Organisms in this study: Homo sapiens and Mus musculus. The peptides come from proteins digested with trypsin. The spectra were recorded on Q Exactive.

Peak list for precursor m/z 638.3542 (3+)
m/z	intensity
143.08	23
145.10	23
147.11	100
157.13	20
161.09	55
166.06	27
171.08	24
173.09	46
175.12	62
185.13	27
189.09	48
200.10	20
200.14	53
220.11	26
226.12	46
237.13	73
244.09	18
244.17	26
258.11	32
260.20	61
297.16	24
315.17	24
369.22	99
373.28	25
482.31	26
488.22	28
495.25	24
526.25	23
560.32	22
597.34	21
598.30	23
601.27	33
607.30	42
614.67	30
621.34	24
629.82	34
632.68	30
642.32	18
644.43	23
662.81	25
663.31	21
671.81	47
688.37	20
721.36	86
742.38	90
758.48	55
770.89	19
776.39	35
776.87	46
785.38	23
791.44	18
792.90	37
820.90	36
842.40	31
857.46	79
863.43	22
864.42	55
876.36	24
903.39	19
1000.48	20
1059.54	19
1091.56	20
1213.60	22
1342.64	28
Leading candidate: AKDQQAAEANKNASILLK [confident, 99%]
Mods: none
Chemical formula: C81H141N25O28
Calculated mass: 1912.0378 Da
Precursor mass error: +1.6 ppm
Bond coverage: 10 of 17
Order taken from the database: Q4-A6, A7-E8, A9-K11, A13-I15
Matched peaks: y1 147.11; b2 200.14; y2 260.20; b3-18 297.16; b3 315.17; y3 373.28; y17^3 614.67; precursor-17^3 632.68; b6 642.32; y6 644.43; y7 758.48; b15^2 770.89; b8 842.40; y16^2 857.46
Apparently also in the isolation window: TSSAQVEGGVHSLHSYEK [z=3] - b2 189.09; y4 526.25; y5 663.31; y7 863.43; y8 1000.48; y11 1213.60; y12 1342.64